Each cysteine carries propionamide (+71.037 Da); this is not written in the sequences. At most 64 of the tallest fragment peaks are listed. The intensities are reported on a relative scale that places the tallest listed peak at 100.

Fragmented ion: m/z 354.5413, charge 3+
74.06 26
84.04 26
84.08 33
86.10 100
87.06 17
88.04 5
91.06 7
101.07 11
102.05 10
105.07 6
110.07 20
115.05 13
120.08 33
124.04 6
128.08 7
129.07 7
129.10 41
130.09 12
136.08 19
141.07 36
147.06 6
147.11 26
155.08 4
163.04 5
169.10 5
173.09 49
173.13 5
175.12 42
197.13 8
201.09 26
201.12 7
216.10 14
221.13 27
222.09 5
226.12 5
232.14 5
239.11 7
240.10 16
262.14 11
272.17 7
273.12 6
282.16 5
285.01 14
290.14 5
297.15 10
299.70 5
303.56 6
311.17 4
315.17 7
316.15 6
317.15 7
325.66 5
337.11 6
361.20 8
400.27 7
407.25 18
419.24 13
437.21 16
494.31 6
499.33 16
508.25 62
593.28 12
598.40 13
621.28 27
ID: TFSQVVKPR (prob. 0.99)
Backbone bonds with an ion: 6 of 8
Protein match: G-patch domain and KOW motifs-containing protein (GPKOW, A0A3Q1LQN8)
Taxon: Bos taurus
Measured neutral mass: 1060.602 Da
Stretches of unproven order: T1-F2, S3-Q4
Annotated peaks: 74.06 [a1], 84.04 [Q-17 immonium], 84.08 [K-17 immonium], 101.07 [Q immonium], 120.08 [F immonium], 175.12 [y1], 221.13 [a2], 272.17 [y2], 299.70 [y5(2+)], 400.27 [y3], 407.25 [y7(2+)], 499.33 [y4], 598.40 [y5]

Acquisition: The sample material stems from Bos taurus. Conditions of this sample: strain: German Holstein; material: kidney cortex and medulla; medium: total mixed ration, 15% crude protein. Protease used: trypsin. Which instrument? Q Exactive HF.